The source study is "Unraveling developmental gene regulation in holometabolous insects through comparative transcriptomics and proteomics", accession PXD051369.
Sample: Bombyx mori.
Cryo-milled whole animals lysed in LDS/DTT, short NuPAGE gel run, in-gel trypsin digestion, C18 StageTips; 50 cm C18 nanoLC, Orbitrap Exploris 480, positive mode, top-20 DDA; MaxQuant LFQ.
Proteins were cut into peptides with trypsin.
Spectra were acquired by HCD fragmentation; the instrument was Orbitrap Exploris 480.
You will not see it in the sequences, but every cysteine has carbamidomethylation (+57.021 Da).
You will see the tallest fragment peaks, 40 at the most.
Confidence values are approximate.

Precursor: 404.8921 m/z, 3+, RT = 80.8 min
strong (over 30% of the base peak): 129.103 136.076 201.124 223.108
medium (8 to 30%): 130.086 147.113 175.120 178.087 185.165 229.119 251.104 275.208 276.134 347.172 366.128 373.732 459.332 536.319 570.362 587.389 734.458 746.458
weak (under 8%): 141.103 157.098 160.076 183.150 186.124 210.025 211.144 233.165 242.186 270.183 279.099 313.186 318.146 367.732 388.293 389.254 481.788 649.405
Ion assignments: y1-H2O = 129.103, y1-NH3 = 130.086, imm. Y = 136.076, y1 = 147.113, DL-CO internal = 201.124, a2 = 223.108, DL internal = 229.119, LK internal = 242.186, b2 = 251.104, y2 = 275.208, FQ internal = 276.134, YD internal = 279.099, QAL internal = 313.186, FQA internal = 347.172, b3 = 366.128, y6(2+) = 367.732, y3 = 388.293, y4 = 459.332, y8(2+) = 481.788, y5-NH3 = 570.362, y5 = 587.389, y6 = 734.458
Proposed sequence: SYDLFQALKK
Estimated confidence: confident
Alternative assignments: nothing close
Elemental formula: C57H89N13O16
Matched intensity: 74%
Source protein: Alpha-N-acetylglucosaminidase (A0A8R2HRE7)
Residues: 531-540
Organism: Bombyx mori
Measured neutral mass: 1211.654 Da
Residues the ladder does not order: S1-Y2